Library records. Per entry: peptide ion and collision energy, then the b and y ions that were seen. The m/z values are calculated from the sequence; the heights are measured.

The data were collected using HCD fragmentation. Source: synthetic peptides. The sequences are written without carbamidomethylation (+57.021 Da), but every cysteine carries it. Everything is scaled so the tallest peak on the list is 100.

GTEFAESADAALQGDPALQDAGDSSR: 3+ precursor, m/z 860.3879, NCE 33
    159.08   16 b2
    175.12   42 y1
    262.15   9 y2
    288.12   25 b3
    349.18   56 y3
    521.23   41 y5
    558.77   41 y11++
    592.27   71 y6
    707.30   82 y7
    835.35   72 y8
    948.44   42 y9
    1019.48   20 y10
    1116.53   100 y11
    1231.55   12 y12
    1288.58   26 y13

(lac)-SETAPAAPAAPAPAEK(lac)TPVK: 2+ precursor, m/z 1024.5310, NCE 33
    147.11   5 y1
    160.06   3 b1
    289.10   11 b2
    343.23   15 y3
    390.15   29 b3
    444.28   10 y4
    461.19   23 b4
    555.31   4 y10++
    558.24   9 b5
    590.83   3 y11++
    629.28   4 b6
    644.40   11 y5
    674.88   6 y13++
    773.44   6 y6
    941.53   54 y8
    1012.57   8 y9
    1109.62   98 y10
    1180.66   22 y11
    1251.69   8 y12
    1348.75   100 y13
    1419.78   4 y14
    1490.82   3 y15
    1587.87   17 y16

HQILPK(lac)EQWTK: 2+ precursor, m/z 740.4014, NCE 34
    147.11   21 y1
    248.16   17 y2
    266.12   78 b2
    379.21   39 b3
    434.24   14 y3
    492.29   30 b4
    494.76   8 y7++
    562.30   12 y4
    616.82   2 b9++
    691.34   13 y5
    789.46   3 b6
    891.46   5 y6
    918.50   7 b7
    988.51   100 y7
    1046.56   13 b8
    1101.59   40 y8
    1214.68   39 y9
    1342.74   9 y10

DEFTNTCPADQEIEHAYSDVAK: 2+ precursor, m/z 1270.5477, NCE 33
    245.08   100 b2
    392.15   71 b3
    682.34   73 y6
    1672.78   76 y15

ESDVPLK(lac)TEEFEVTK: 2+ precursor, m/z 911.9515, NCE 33
    147.11   6 y1
    217.08   4 b2
    248.16   15 y2
    332.11   58 b3
    347.23   11 y3
    431.18   5 b4
    476.27   8 y4
    528.23   2 b5
    591.80   4 y9++
    623.34   15 y5
    641.31   1 b6
    648.34   2 y10++
    696.87   46 y11++
    746.40   2 y12++
    752.38   15 y6
    841.43   1 b7
    881.43   15 y7
    982.47   46 y8
    1182.59   36 y9
    1295.67   14 y10
    1392.73   100 y11
    1491.79   2 y12

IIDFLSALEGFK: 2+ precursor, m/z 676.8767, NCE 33
    147.11   14 y1
    227.18   26 b2
    294.18   7 y2
    342.20   39 b3
    351.20   27 y3
    480.25   27 y4
    489.27   10 b4
    593.33   12 y5
    664.37   14 y6
    751.40   64 y7
    864.48   31 y8
    1011.55   26 y9
    1126.58   100 y10
    1239.66   11 y11

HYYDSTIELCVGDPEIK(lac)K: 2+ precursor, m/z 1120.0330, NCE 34
    147.11   7 y1
    301.13   68 b2
    347.23   63 y2
    460.31   19 y3
    464.19   11 b3
    579.22   19 b4
    589.36   2 y4
    666.25   5 b5
    686.41   100 y5
    719.82   2 b12++
    767.30   8 b6
    801.44   4 y6
    858.46   14 y7
    880.38   9 b7
    957.53   6 y8
    1009.43   21 b8
    1122.51   15 b9
    1438.63   6 b12